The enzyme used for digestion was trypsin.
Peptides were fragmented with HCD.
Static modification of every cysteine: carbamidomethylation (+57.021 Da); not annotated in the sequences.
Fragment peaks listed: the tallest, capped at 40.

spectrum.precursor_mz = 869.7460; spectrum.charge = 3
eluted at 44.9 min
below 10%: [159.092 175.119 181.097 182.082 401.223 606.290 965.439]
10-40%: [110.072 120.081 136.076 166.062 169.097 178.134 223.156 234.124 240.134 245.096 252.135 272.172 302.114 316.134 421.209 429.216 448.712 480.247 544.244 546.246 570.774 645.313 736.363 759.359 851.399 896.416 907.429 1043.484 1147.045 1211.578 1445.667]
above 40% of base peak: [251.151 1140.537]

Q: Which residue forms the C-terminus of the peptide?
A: Arginine, i.e. R.

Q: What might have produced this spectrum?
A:
  LHPM[Oxidation]AIDGPVDSFAPFHNVNCPR - 99%

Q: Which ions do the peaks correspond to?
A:
| m/z | ion |
|---|---|
| 110.072 | H immonium |
| 120.081 | F immonium |
| 169.097 | AP internal |
| 175.119 | y1 |
| 223.156 | a2 |
| 245.096 | PM[Oxidation] internal |
| 251.151 | b2 |
| 272.172 | y2 |
| 316.134 | PM[Oxidation]A internal |
| 429.216 | PM[Oxidation]AI internal |
| 448.712 | y7++ |
| 544.244 | PM[Oxidation]AID internal |
| 546.246 | y4 |
| 570.774 | y9++ |
| 606.290 | y10++ |
| 645.313 | y5 |
| 759.359 | y6 |
| 896.416 | y7 |
| 907.429 | y16++ |
| 1043.484 | y8 |
| 1140.537 | y9 |
| 1211.578 | y10 |
| 1445.667 | y12 |